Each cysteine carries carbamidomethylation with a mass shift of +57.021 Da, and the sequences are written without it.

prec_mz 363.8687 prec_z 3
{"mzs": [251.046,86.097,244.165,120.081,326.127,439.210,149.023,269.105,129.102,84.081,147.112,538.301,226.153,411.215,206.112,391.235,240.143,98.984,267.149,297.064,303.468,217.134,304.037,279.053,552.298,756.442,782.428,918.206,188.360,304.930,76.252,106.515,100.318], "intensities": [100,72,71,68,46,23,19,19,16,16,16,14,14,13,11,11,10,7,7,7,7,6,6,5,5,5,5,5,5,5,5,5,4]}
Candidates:
* MHGIIFFPK	99%
PTMs: none
Intensity explained: 64%
Cleavages seen: 7 of 8
Observed mass: 1088.584 Da
Residues whose order the peaks leave open: M1-H2
Ions assigned: [(147.112, "y1"), (244.165, "y2"), (391.235, "y3"), (538.301, "y4"), (269.105, "b2"), (326.127, "b3"), (439.210, "b4"), (552.298, "b5"), (129.102, "y1-H2O"), (226.153, "y2-H2O"), (411.215, "a4"), (84.081, "imm(K-NH3)"), (86.097, "imm(L/I)"), (120.081, "imm(F)")]

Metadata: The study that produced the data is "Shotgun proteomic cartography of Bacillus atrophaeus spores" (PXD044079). This one is from Bacillus atrophaeus ATCC 9372. Recorded for this sample: strain: ATCC 9372; material: spores; extract: SDS-PAGE single band, trypsin digest. The protease used was trypsin. The measurements were made on Q Exactive HF.